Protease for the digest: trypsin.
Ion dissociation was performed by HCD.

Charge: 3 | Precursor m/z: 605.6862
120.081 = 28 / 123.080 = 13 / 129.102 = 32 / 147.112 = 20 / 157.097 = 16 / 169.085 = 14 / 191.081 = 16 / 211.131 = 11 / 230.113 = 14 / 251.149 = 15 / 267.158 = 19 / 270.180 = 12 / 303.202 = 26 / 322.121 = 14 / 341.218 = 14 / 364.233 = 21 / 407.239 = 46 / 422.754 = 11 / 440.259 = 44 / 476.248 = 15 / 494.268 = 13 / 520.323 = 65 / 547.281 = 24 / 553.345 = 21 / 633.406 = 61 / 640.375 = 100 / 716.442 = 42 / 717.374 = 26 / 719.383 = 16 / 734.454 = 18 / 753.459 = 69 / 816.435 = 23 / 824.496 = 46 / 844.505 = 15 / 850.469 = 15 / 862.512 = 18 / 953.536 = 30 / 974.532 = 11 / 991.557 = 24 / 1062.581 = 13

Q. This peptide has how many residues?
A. 16 residues.

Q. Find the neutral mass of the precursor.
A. Evaluating 3 × (m/z − 1.00728) gives 1814.037 Da.

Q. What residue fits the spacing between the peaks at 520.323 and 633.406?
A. That is a gap of 113.083, so it matches leucine or isoleucine (L/I) (residue mass 113.084).

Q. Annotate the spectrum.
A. [(129.102, "a1"), (147.112, "y1"), (157.097, "b1"), (230.113, "int(TQ)"), (251.149, "int(LH)"), (270.180, "b2"), (303.202, "y3"), (364.233, "int(LHL)"), (407.239, "b3"), (422.754, "b7-18^2"), (440.259, "y4"), (520.323, "b4"), (553.345, "y5"), (633.406, "b5"), (640.375, "y6"), (716.442, "b6-18"), (734.454, "b6"), (753.459, "y7"), (824.496, "y8"), (844.505, "b7-18"), (862.512, "b7"), (953.536, "y9"), (974.532, "b8-17"), (991.557, "b8"), (1062.581, "b9")]

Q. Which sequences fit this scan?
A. [+43.0058]-ILHLLTQEALSIHGVK (high)

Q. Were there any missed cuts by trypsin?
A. None present.

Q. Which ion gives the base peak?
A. At m/z 640.375 the ion is y6, which denotes the last 6 residues (SIHGVK), charge 1+.

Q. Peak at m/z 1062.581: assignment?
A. The signal at m/z 1062.581 is annotated b9: the first 9 residues (ILHLLTQEA), charge 1+.